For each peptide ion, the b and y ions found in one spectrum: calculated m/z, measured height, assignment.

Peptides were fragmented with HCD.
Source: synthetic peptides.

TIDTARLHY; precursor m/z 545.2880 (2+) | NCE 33
<peaks>
182.081 -- 4 <y1>
215.139 -- 13 <b2>
319.140 -- 8 <y2>
330.166 -- 4 <b3>
380.709 -- 4 <y6^2>
432.224 -- 2 <y3>
438.222 -- 6 <y7^2>
454.751 -- 5 <b8^2>
494.764 -- 6 <y8^2>
588.325 -- 3 <y4>
658.352 -- 5 <b6>
659.362 -- 7 <y5>
760.410 -- 23 <y6>
771.436 -- 9 <b7>
875.437 -- 100 <y7>
908.495 -- 3 <b8>
988.521 -- 3 <y8>
</peaks>

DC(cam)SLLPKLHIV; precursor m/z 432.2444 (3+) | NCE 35
<peaks>
118.086 -- 18 <y1>
231.170 -- 30 <y2>
276.065 -- 33 <b2>
305.208 -- 3 <y5^2>
353.734 -- 100 <y6^2>
363.097 -- 18 <b3>
368.229 -- 35 <y3>
410.276 -- 35 <y7^2>
466.818 -- 6 <y8^2>
476.181 -- 8 <b4>
481.313 -- 21 <y4>
510.334 -- 13 <y9^2>
532.781 -- 2 <b9^2>
589.265 -- 3 <b5>
609.408 -- 16 <y5>
706.461 -- 97 <y6>
819.545 -- 14 <y7>
927.497 -- 4 <b8>
</peaks>

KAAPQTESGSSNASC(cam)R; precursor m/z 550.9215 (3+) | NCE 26
<peaks>
175.119 -- 5 <y1>
248.648 -- 7 <b5^2>
271.176 -- 43 <b3>
299.171 -- 6 <b6^2>
304.134 -- 4 <y5^2>
335.150 -- 19 <y2>
347.650 -- 5 <y6^2>
363.693 -- 4 <b7^2>
391.167 -- 7 <y7^2>
407.209 -- 12 <b8^2>
422.182 -- 100 <y3>
435.719 -- 7 <b9^2>
463.193 -- 6 <y9^2>
479.235 -- 13 <b10^2>
493.219 -- 75 <y4>
496.288 -- 38 <b5>
579.773 -- 5 <b12^2>
597.336 -- 23 <b6>
607.262 -- 82 <y5>
615.291 -- 23 <b13^2>
690.794 -- 29 <y13^2>
694.294 -- 46 <y6>
726.378 -- 44 <b7>
781.326 -- 23 <y7>
813.410 -- 17 <b8>
838.347 -- 34 <y8>
870.432 -- 28 <b9>
925.379 -- 57 <y9>
957.464 -- 27 <b10>
1044.496 -- 14 <b11>
1054.422 -- 5 <y10>
</peaks>